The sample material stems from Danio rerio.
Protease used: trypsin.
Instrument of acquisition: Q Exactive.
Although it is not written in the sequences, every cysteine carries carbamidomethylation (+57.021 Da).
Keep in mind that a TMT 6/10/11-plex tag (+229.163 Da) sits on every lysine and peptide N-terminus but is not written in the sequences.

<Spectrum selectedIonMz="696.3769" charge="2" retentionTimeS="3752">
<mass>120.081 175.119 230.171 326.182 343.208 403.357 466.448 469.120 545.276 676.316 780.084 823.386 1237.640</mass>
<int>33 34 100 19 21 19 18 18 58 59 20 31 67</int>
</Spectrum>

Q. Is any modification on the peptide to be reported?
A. None.

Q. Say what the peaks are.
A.
175.119	y1+ +R
343.208	y3+ +PA
545.276	b3+ +EGE
676.316	b4+ +M
823.386	b5+ +F
326.182	y3-NH3+
120.081	imm(F)
230.171	intact tag

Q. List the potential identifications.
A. {"EGEMFLLPAR": "99%"}

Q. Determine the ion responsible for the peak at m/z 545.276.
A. The signal at m/z 545.276 corresponds to b3+, namely the first 3 residues (EGE), charge 1+.

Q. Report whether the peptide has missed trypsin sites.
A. None were missed.

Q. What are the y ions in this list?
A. y1 and y3.

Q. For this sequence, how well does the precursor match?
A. theoretical_mz=696.3814; error=-6.4 ppm.